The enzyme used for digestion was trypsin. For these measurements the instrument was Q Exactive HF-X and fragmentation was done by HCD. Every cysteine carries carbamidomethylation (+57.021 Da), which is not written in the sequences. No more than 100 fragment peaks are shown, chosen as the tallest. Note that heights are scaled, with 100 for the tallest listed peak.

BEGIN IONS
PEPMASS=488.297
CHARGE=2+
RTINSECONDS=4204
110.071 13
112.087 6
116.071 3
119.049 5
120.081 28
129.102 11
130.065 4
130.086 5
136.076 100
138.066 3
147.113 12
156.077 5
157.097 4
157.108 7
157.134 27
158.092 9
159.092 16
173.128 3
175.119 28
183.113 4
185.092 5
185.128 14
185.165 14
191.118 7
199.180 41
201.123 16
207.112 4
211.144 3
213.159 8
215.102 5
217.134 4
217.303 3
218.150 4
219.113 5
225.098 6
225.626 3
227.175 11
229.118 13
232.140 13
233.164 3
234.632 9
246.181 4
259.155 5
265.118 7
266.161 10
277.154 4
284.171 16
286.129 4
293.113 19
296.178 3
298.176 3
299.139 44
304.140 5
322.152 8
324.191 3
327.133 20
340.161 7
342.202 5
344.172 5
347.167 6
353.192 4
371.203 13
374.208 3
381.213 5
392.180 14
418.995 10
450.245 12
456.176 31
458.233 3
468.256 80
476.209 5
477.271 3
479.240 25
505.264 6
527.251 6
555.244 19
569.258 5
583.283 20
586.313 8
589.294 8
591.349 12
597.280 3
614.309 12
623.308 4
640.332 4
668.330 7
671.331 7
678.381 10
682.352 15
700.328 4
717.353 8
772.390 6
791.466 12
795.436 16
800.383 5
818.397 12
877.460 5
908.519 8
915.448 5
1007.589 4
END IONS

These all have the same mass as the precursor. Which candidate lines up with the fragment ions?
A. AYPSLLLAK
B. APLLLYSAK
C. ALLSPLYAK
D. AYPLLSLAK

C fits best.

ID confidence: firm
Interpreted peaks: 136.076 [immonium Y] | 157.134 [a2] | 201.123 [y2-NH3] | 185.128 [b2] | 791.466 [y7] | 147.113 [y1] | 591.349 [y5] | 129.102 [y1-H2O] | 678.381 [y6] | 130.086 [y1-NH3] | 381.213 [y3] | 218.150 [y2] | 477.271 [y4-NH3] | 298.176 [int. LSP] | 374.208 [int. PLY] | 296.178 [y5++]